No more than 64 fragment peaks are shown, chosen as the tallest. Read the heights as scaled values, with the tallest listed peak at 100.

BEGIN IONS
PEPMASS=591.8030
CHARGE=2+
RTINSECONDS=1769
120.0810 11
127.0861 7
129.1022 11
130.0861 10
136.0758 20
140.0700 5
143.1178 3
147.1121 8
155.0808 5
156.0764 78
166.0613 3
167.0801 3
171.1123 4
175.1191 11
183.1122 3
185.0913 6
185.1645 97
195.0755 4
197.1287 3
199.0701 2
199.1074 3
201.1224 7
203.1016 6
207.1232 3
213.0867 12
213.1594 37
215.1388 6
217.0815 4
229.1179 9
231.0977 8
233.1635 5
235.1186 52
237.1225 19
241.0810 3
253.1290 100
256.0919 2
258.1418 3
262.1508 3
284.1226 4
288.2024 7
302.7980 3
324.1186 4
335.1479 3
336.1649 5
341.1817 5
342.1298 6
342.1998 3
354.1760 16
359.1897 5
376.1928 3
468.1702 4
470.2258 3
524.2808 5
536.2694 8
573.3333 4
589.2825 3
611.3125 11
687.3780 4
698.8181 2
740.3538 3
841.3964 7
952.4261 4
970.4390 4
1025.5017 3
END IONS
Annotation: 156.0764 is y1 +H; 253.1290 is y2 +P; 354.1760 is y3 +T; 524.2808 is y5 +GI; 611.3125 is y6 +S; 740.3538 is y7 +E; 841.3964 is y8 +T; 970.4390 is y9 +E; 213.1594 is b2 +IV; 342.1998 is b3 +E; 235.1186 is y2-H2O; 336.1649 is y3-H2O; 952.4261 is y9-H2O; 185.1645 is a2; 143.1178 is int GI-CO; 171.1123 is int GI; 197.1287 is int IT-H2O; 199.0701 is int ES-H2O; 199.1074 is int TP; 201.1224 is int VE-CO; 203.1016 is int ET-CO; 213.0867 is int ET-H2O; 215.1388 is int IT; 217.0815 is int ES; 229.1179 is int VE; 231.0977 is int ET; 258.1418 is int SGI; 359.1897 is int SGIT
Top candidate: IVETESGITPH
P(correct): 99%
Could also be: none found
Theoretical neutral mass: 1181.5928 Da
Error: -1.2 ppm
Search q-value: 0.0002
From protein: Uncharacterized protein (PMI1625, B4EYL0)
Residues: 48-58
Taxon: Proteus mirabilis
Neutral mass: 1181.591 Da

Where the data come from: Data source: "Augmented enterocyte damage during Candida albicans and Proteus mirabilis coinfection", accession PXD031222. The study covers Candida albicans and Proteus mirabilis HI4320. Sample details: strain: HI4320; medium: KBM cell culture medium; treatment: none (unconditioned medium); time: 5 h. The digesting enzyme was trypsin. The instrument used was Q Exactive HF.